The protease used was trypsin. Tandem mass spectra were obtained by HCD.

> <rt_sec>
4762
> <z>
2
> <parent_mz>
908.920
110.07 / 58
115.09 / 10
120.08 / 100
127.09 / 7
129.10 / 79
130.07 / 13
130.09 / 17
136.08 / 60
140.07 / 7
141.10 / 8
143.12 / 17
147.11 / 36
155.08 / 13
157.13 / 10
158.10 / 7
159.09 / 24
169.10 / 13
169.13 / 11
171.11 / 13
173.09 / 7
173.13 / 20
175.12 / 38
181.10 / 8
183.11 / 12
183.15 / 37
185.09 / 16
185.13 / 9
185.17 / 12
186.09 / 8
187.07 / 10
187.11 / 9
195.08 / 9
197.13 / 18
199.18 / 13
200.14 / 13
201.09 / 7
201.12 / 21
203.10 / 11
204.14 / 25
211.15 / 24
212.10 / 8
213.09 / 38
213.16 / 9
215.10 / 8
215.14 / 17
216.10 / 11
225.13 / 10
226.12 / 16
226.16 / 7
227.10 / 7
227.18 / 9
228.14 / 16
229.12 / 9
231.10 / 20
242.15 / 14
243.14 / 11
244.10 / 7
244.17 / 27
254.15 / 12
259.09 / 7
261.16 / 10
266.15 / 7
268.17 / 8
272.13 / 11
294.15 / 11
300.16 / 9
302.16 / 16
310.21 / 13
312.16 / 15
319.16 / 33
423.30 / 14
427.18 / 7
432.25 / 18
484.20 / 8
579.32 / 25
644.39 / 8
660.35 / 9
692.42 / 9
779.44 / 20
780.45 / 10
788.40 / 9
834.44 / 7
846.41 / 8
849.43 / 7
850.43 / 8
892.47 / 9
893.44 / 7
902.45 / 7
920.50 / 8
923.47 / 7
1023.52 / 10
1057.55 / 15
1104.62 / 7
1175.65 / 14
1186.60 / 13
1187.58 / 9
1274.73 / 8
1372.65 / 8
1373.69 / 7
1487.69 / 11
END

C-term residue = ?
Lysine, i.e. K.

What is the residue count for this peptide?
Its length is 16 residues.

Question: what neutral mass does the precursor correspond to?
That works out to 1815.825 Da: (m/z − 1.00728) × 2.

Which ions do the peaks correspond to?
147.11 (y1 +K), 204.14 (y2 +G), 319.16 (y3 +D), 432.25 (y4 +I), 579.32 (y5 +F), 692.42 (y6 +L), 779.44 (y7 +S), 1057.55 (y9 +FM), 1186.60 (y10 +E), 1372.65 (y12 +GE), 1487.69 (y13 +D), 231.10 (b2 +ET), 129.10 (y1-H2O), 130.09 (y1-NH3), 187.11 (y2-NH3), 892.47 (y8-H2O), 893.44 (y8-NH3), 213.09 (b2-H2O), 312.16 (b3-H2O), 427.18 (b4-H2O), 484.20 (b5-H2O), 203.10 (a2), 272.13 (internal VDG), 120.08 (imm. F)

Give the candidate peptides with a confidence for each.
- ETVDGEEFMSLFIDGK (0.99)

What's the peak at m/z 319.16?
The annotation at m/z 319.16 is y3, which stands for the last 3 residues (DGK), charge 1+.

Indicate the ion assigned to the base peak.
m/z 120.08 is assigned as imm. F, that is, the immonium ion of phenylalanine.

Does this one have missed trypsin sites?
There are none.

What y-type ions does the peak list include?
y1, y2, y3, y4, y5, y6, y7, y9, y10, y12 and y13.